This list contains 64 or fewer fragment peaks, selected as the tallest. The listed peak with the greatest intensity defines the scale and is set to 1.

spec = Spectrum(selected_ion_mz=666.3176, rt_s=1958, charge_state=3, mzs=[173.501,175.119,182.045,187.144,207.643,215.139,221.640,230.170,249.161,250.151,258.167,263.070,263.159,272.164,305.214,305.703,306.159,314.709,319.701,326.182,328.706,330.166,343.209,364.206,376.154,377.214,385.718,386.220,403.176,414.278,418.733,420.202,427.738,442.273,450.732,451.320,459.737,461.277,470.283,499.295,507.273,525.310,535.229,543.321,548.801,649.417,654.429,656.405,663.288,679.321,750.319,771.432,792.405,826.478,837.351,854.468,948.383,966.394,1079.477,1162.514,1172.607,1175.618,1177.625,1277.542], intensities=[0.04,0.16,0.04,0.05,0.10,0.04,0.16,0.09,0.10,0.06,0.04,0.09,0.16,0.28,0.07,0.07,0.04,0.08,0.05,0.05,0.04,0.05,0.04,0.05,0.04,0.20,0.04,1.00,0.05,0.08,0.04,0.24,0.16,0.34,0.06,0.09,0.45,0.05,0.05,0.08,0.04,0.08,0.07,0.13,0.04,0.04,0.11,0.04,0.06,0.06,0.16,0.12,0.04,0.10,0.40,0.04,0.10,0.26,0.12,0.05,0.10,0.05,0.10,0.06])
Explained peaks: 175.12 [y1+]; 306.16 [y2+]; 420.20 [y3+]; 535.23 [y4+]; 663.29 [y5+]; 750.32 [y6+]; 837.35 [y7+]; 966.39 [y8+]; 1079.48 [y9+]; 442.27 [b1+]; 221.64 [b1++]; 543.32 [b2+]; 272.16 [b2++]; 656.41 [b3+]; 328.71 [b3++]; 771.43 [b4+]; 386.22 [b4++]; 459.74 [b5++]; 403.18 [y3-NH3+]; 948.38 [y8-H2O+]; 1162.51 [y10-CH4SO+]; 1277.54 [y11-CH4SO+]; 525.31 [b2-H2O+]; 263.16 [b2-H2O++]; 319.70 [b3-H2O++]; 377.21 [b4-H2O++]; 854.47 [b5-CH4SO+]; 450.73 [b5-H2O++]; 507.27 [b6-H2O++]; 414.28 [a1+]; 187.14 [internal TL-CO]; 215.14 [internal TL]; 263.07 [internal DM[+15.9949]]; 330.17 [internal TLD]; 376.15 [internal LDM[+15.9949]]; 305.21 [whole tag]
Proposed sequence: [+304.2071]-HTLDM[+15.9949]LESSQDNMR
Estimated probability: 99%
Mods: a TMTpro tag on the N-terminus and oxidation on M5 | Theoretical neutral mass: 1995.9315 Da | Precursor error: -0.2 ppm | From protein: Phosphoinositide phospholipase C (Plcl2, F1M324) | Protein's organism: Rattus norvegicus | Residues whose order the peaks leave open: none
Another precursor seems to contribute: [+304.2071]-SDGDLVVPAR, charge 2, m/z 666.88; its peaks: 343.21 [y3+]; 654.43 [y6+]; 679.32 [b4+]; 792.41 [b5+]; 826.48 [y8+]

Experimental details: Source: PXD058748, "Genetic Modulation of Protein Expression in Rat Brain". Source species: Rattus norvegicus. Recorded for this sample: material: whole brain. Proteolysis: trypsin. Acquisition: HCD on Orbitrap Fusion.